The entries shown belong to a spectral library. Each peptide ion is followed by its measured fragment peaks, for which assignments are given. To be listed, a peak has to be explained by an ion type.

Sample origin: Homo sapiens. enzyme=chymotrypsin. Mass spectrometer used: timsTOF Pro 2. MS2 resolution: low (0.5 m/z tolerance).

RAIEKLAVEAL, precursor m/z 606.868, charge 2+
1. 313.27 [13] <a3>
2. 341.26 [24] <b3>
3. 470.30 [37] <b4>
4. 505.83 [47] <b9^2+>
5. 541.35 [100] <b10^2+>
6. 597.89 [26] <prec-18^2+>
7. 711.47 [48] <b6>
8. 782.50 [59] <b7>
9. 783.50 [16] <b7 iso1>
10. 881.56 [58] <b8>
11. 882.56 [31] <b8 iso1>
Est. probability: 99%

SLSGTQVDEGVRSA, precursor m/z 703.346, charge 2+
1. 288.19 [8] <b3>
2. 333.22 [14] <y3>
3. 418.26 [14] <a5>
4. 428.25 [24] <b5-18>
5. 471.76 [7] <y9-18^2+>
6. 489.30 [25] <y5>
7. 490.31 [8] <y5 iso1>
8. 531.29 [15] <y10^2+>
9. 556.30 [20] <b6-18>
10. 574.30 [11] <b6>
11. 594.31 [50] <y12-18^2+>
12. 603.31 [73] <y12^2+>
13. 618.34 [42] <y6>
14. 619.34 [20] <y6 iso1>
15. 655.36 [17] <b7-18>
16. 659.85 [18] <y13^2+>
17. 673.36 [19] <b7>
18. 694.36 [59] <prec-18^2+>
19. 733.36 [100] <y7>
20. 734.36 [27] <y7 iso1>
21. 832.42 [66] <y8>
22. 833.42 [42] <y8 iso1>
23. 960.46 [57] <y9>
24. 961.47 [25] <y9 iso1>
25. 1061.51 [15] <y10>
26. 1062.51 [13] <y10 iso1>
27. 1073.49 [7] <b11>
28. 1118.52 [25] <y11>
29. 1119.52 [20] <y11 iso1>
30. 1205.56 [26] <y12>
31. 1206.55 [22] <y12 iso1>
Est. probability: 99%

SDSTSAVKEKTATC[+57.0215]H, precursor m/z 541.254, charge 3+
1. 417.18 [12] <y3>
2. 423.72 [11] <y7^2+>
3. 488.21 [10] <y4>
4. 517.29 [12] <b10^2+>
5. 535.61 [83] <prec-18^3+>
6. 572.82 [35] <y10^2+>
7. 616.33 [45] <y11^2+>
8. 666.85 [99] <y12^2+>
9. 710.36 [100] <y13^2+>
10. 717.35 [14] <y6>
11. 767.88 [39] <y14^2+>
Est. probability: 99%

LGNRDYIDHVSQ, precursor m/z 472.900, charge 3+
1. 234.14 [8] <y2>
2. 424.25 [8] <b4-17 or b11^3+>
3. 467.26 [14] <prec-18^3+>
4. 470.26 [6] <y4>
5. 542.79 [38] <b9^2+>
6. 556.30 [11] <b5>
7. 585.29 [14] <y5>
8. 592.32 [12] <b10^2+>
9. 623.82 [32] <y10^2+>
10. 626.82 [10] <b11-18^2+>
11. 635.83 [31] <b11^2+>
12. 652.32 [100] <y11^2+>
13. 698.37 [8] <y6>
14. 719.36 [26] <b6>
15. 720.36 [13] <b6 iso1>
16. 947.45 [18] <b8>
Est. probability: 99%

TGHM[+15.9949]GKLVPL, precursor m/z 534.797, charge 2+
1. 229.19 [49] <y2>
2. 296.17 [10] <b3>
3. 420.75 [13] <b8^2+>
4. 443.20 [9] <b4>
5. 455.79 [21] <y8^2+>
6. 469.28 [10] <b9^2+>
7. 500.22 [4] <b5>
8. 628.31 [16] <b6>
9. 629.32 [4] <b6 iso1>
10. 713.39 [4] <a7>
11. 723.38 [13] <b7-18>
12. 741.38 [31] <b7>
13. 742.39 [13] <b7 iso1>
14. 773.47 [9] <y7>
15. 812.45 [12] <a8>
16. 822.43 [6] <b8-18>
17. 840.44 [100] <b8>
18. 841.45 [52] <b8 iso1>
Est. probability: 99%